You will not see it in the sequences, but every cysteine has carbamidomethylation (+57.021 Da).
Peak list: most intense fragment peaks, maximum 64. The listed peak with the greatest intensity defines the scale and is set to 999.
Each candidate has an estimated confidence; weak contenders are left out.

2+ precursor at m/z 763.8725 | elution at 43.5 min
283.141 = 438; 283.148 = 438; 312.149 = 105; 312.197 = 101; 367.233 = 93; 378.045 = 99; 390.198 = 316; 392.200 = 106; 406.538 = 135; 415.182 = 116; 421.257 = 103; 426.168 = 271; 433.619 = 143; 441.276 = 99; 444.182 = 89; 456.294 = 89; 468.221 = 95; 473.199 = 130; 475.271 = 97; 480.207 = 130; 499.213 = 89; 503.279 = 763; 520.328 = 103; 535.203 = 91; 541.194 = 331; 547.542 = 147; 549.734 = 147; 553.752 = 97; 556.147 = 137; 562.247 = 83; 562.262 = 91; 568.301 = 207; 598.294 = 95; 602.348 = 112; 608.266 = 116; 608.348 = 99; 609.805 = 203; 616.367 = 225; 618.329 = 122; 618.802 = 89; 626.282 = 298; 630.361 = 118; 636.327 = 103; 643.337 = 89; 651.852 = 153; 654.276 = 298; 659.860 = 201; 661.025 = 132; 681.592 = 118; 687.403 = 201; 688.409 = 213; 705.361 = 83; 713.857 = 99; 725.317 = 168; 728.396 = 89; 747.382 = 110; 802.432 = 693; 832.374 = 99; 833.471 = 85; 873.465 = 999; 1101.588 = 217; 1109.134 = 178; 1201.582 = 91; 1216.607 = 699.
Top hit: FYDDLADALLDGAK (confidence 99%)
PTMs: none
Molecular formula: C69H103N15O24
Explained intensity: 50%
Neutral mass: 1525.730 Da
Order taken from the database: F1-Y2, D11-K14
Identified fragments:
y4: 390.20
y5: 503.28
y6: 616.37
y7: 687.40
y8: 802.43
y9: 873.47
y11: 1101.59
y12: 1216.61
b3: 426.17
b4: 541.19
b5: 654.28
b6: 725.32
a2: 283.14
a5: 626.28
int DDLA: 415.18

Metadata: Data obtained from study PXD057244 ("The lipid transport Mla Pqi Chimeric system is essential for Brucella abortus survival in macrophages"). The biological source of the sample is Brucella abortus. Proteins were cut into peptides with trypsin. Instrument for these spectra: timsTOF Pro.